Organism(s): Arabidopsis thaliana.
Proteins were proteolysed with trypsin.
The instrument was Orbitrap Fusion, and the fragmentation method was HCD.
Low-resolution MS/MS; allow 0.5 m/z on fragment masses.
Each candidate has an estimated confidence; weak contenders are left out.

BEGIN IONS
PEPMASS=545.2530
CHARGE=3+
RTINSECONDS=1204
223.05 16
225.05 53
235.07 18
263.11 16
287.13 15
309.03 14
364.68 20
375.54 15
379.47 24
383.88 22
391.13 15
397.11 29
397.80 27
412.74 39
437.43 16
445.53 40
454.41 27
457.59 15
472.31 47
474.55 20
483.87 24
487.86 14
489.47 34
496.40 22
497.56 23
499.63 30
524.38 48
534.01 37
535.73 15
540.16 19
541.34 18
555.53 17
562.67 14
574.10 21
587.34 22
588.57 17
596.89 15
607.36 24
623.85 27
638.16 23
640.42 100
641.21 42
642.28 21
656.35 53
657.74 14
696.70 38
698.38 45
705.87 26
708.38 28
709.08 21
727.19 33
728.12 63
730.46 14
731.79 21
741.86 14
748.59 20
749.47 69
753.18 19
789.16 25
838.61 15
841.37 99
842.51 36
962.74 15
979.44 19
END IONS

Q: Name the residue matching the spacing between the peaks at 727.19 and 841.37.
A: The interval measures 114.18 and matches asparagine (N), residue mass 114.04.

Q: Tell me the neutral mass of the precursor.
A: The calculation (m/z − 1.00728) × 3 returns 1632.737 Da.

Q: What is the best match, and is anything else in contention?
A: HSYGPNHNSPAPAER
Match probability: 0.99

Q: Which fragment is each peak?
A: {"y(6)": 640.42, "y(8)": 841.37, "b(6)": 656.35, "b(2)": 225.05, "y(4)": 472.31, "y(8) isotope": 842.51, "y(7)": 727.19, "y(14)³⁺": 499.63, "y(12)²⁺": 623.85, "b(8)²⁺": 454.41, "y(7)²⁺ or b(10)³⁺": 364.68, "b(14)²⁺": 730.46}

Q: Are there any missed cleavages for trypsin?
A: Missed sites: 0.

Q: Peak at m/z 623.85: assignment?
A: m/z 623.85 is due to y(12)²⁺, that is, the last 12 residues (GPNHNSPAPAER), charge 2+.

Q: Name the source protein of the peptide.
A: Probable carboxylesterase 16 (CXE16, Q8LED9), residues 105 to 119.